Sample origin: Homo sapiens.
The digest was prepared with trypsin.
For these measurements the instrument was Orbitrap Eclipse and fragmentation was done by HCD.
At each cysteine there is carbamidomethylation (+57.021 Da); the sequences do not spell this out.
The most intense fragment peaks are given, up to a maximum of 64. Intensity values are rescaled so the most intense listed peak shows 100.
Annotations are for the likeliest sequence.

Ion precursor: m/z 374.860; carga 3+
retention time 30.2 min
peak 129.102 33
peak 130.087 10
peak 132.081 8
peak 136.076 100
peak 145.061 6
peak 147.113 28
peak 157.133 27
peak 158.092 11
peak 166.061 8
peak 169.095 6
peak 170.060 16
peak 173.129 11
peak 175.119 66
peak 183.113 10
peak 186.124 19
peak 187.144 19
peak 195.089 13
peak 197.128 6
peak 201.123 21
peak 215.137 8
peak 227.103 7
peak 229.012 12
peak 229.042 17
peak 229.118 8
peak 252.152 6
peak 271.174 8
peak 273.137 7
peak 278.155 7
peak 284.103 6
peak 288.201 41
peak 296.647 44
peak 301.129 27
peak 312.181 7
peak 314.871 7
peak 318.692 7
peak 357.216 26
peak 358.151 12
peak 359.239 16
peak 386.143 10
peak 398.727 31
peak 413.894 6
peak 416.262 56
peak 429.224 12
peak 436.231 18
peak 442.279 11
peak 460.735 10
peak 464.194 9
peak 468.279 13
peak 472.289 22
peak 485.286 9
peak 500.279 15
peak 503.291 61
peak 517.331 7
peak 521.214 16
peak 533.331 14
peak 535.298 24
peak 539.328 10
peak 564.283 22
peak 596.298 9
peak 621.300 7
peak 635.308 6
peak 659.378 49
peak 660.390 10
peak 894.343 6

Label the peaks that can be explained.
immonium Y: 136.076
SG internal: 145.061
y1-NH3: 158.092
y1: 175.119
HG internal: 195.089
y5^2: 252.152
y2-NH3: 271.174
YH-CO internal: 273.137
y2: 288.201
YH internal: 301.129
YHG internal: 358.151
y3: 359.239
y8^2: 398.727
y4: 416.262
b3: 464.194
y5-H2O: 485.286
y5: 503.291
b4: 521.214
y7: 659.378

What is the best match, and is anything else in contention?
YYHGVSGALR (99%)

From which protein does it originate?
E3 ubiquitin-protein ligase HECW1 (HECW1, Q76N89), residues 162 to 171.

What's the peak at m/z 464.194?
It is b3 at m/z 464.194: the first 3 residues (YYH), charge 1+.

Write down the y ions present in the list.
y1, y2, y3, y4, y5, y7 and y8.

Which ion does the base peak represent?
The m/z 136.076 peak is immonium Y, meaning the immonium ion of tyrosine.